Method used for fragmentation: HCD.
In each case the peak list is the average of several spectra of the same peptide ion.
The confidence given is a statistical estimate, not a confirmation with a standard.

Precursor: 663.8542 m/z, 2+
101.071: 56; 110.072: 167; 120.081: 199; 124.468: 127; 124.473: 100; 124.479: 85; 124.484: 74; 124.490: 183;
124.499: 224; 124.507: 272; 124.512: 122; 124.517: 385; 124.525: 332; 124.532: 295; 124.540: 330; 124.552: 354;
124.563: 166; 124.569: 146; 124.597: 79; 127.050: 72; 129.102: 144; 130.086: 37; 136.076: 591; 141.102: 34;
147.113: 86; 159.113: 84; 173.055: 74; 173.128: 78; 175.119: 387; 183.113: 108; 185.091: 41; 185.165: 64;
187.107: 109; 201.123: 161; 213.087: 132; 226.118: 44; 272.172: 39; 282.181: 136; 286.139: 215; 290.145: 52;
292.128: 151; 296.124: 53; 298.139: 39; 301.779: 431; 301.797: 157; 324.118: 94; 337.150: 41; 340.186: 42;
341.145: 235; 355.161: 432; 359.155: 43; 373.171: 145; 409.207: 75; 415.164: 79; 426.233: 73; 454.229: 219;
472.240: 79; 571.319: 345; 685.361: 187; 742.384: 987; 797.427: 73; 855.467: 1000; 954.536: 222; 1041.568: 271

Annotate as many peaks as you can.
y1+ +R = 175.119; y2+ +D = 290.145; y5+ +PAI = 571.319; y6+ +N = 685.361; y7+ +G = 742.384; y8+ +I = 855.467; y9+ +V = 954.536; y10+ +S = 1041.568; b2+ +GD = 173.055; b3+ +I = 286.139; b4+ +S = 373.171; b5+ +V = 472.240; b4-H2O+ = 355.161; b5-H2O+ = 454.229; internal PAI = 282.181

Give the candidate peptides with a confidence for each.
GDISVIGNPAIDR
Assignment confidence: 0.99